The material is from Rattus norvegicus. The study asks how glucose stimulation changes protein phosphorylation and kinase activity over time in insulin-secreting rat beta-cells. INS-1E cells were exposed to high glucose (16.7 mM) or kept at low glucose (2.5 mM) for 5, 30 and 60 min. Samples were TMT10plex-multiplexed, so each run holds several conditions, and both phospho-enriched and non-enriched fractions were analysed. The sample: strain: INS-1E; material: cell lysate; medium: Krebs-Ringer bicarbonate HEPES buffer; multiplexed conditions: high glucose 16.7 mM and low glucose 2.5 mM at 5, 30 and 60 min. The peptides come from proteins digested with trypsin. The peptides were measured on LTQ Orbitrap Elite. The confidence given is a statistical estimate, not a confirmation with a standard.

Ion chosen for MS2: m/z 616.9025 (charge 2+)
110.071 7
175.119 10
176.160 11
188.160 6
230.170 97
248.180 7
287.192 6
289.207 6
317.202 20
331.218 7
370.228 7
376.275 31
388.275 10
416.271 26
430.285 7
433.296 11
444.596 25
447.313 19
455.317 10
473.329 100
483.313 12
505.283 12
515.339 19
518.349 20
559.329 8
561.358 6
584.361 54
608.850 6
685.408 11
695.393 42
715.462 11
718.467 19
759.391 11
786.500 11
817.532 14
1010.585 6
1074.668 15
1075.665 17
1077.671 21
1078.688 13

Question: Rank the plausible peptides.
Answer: (+229.16)-SVVTVAAK(+229.16) - firm, 99%

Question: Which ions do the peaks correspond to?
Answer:
mz,ion
376.275,y1
447.313,y2
518.349,y3
718.467,y5
817.532,y6
317.202,b1
416.271,b2
515.339,b3
715.462,b5
786.500,b6
430.285,y2-NH3
289.207,a1
388.275,a2
230.170,intact tag

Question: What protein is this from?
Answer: Zinc finger protein 638 (Zfp638, A0ABK0LYF2), residues 913 to 920 (not unique: other genes encoding it, 1).